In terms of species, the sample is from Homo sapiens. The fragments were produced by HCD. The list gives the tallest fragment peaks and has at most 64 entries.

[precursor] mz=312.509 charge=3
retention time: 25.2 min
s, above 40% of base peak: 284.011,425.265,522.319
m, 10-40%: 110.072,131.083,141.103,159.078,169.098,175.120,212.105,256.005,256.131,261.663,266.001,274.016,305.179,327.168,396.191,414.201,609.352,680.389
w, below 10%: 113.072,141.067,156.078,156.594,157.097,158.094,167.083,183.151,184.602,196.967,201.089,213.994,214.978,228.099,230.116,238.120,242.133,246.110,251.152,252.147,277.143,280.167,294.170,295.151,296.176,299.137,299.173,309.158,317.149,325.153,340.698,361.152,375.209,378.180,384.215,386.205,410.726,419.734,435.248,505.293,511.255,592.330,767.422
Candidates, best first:
1. PASASPLHR: 0.99
Modifications: none
Formula: C40H66N14O12
Calculated monoisotopic mass: 934.4985 Da
Backbone bonds with an ion: 8 of 8
Protein match: Down syndrome critical region protein 4 (DSCR4, P56555)
Residues: 35-43
Species: Homo sapiens
Neutral mass: 934.505 Da
Fragment matches: 110.072 (Imm-H); 131.083 (internal AS-28); 141.067 (internal AS-18); 141.103 (a2); 156.594 (y2^2+); 157.097 (y2^2+ isotope); 158.094 (y1-17); 159.078 (internal AS); 169.098 (b2); 175.120 (y1); 212.105 (internal ASA-18); 228.099 (internal SAS-18); 230.116 (internal ASA); 238.120 (b3-18); 246.110 (internal SAS); 251.152 (internal LH); 256.131 (b3); 261.663 (y4^2+); 294.170 (y2-18); 295.151 (y2-17); 296.176 (y5-18^2+); 299.173 (a4); 305.179 (y5^2+); 309.158 (b4-18); 317.149 (internal ASAS); 327.168 (b4); 340.698 (y6^2+); 375.209 (y7-18^2+); 384.215 (y7^2+); 386.205 (a5); 396.191 (b5-18); 410.726 (y8-18^2+); 414.201 (b5); 419.734 (y8^2+); 425.265 (y3); 505.293 (y4-17); 511.255 (b6); 522.319 (y4); 592.330 (y5-17); 609.352 (y5); 680.389 (y6); 767.422 (y7)